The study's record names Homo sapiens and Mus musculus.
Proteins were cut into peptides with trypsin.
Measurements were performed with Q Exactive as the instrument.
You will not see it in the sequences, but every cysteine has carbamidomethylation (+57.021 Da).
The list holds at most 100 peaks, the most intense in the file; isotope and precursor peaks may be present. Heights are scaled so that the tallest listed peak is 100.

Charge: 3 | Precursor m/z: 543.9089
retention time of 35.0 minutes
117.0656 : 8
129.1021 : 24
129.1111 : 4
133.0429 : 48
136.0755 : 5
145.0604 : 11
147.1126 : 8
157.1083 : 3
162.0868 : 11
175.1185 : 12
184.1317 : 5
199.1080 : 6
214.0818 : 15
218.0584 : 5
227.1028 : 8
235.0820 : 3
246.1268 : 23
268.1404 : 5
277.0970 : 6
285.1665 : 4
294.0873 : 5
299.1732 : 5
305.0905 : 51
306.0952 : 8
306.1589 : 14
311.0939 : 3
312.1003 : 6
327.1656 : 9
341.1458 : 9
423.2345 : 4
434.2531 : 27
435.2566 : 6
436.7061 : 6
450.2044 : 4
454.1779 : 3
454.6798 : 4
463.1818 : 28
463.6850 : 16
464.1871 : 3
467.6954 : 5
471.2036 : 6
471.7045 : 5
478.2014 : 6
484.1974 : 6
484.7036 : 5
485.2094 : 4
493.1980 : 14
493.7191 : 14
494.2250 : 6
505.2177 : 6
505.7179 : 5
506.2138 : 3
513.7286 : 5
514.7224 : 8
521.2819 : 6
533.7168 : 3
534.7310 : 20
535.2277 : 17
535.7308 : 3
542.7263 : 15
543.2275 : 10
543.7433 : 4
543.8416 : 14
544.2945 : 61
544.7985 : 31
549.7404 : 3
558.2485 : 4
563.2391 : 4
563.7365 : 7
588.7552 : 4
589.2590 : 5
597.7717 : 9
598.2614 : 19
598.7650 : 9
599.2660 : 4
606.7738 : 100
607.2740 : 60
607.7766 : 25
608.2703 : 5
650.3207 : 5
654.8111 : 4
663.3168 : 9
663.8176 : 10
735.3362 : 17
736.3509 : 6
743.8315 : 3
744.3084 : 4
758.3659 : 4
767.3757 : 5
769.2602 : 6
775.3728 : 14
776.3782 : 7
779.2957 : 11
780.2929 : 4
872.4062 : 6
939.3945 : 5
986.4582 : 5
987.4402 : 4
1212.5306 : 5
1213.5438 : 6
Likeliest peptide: SGCIPENHGEDMRK
Estimated confidence: 0.99
PTMs: only the fixed ones; Mass error: +0.8 ppm; Bonds covered: 9 of 13; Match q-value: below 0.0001; From protein: Pseudouridylate synthase 1 homolog (PUS1, Q9Y606)
Explained peaks: y10 2+ 606.7738; y10 2+ iso1 607.2740; b3 305.0905; immonium C(cam) 133.0429; y3 434.2531; y10 2+ iso2 607.7766; y1-H2O 129.1021; y10-NH3 2+ 598.2614; PENHG internal 535.2277; y6 735.3362; y8 2+ 493.7191; b2 145.0604; y11 2+ iso1 663.8176; y10-NH3 2+ iso1 598.7650; y11 2+ 663.3168; y10-H2O 2+ 597.7717; PEN internal 341.1458; b3 iso1 306.0952; y1 147.1126; a2 117.0656; y3 iso1 435.2566; a3 277.0970; y10 iso1 1213.5438; y7 872.4062; PENH internal 478.2014; y8 2+ iso1 494.2250; y7 2+ 436.7061; y8 986.4582; y10 1212.5306; b9-H2O 2+ 467.6954; y10-NH3 2+ iso2 599.2660; y11-NH3 2+ 654.8111; y9 2+ 558.2485; y9-NH3 2+ 549.7404